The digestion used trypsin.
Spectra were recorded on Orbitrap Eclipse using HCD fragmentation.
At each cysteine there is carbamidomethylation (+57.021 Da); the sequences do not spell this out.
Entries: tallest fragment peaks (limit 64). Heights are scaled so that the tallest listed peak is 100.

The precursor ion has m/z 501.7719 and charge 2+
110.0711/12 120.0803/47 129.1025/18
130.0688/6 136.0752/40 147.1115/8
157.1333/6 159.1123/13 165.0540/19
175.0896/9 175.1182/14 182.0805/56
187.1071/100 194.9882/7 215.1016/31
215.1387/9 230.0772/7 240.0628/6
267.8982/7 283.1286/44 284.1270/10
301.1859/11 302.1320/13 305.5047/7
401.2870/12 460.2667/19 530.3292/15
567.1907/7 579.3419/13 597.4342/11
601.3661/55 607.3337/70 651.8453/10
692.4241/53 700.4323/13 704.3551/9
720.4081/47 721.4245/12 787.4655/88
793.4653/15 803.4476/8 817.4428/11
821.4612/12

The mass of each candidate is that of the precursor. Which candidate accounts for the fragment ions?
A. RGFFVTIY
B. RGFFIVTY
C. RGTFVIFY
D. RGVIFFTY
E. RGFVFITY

E, which is RGFVFITY.

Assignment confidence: high, 95%
Labelled peaks: 120.0803: imm. F | 136.0752: imm. Y | 182.0805: y1 | 283.1286: y2 | 460.2667: b4 | 579.3419: a5 | 607.3337: b5 | 692.4241: a6 | 720.4081: b6 | 793.4653: a7 | 803.4476: b7-H2O | 821.4612: b7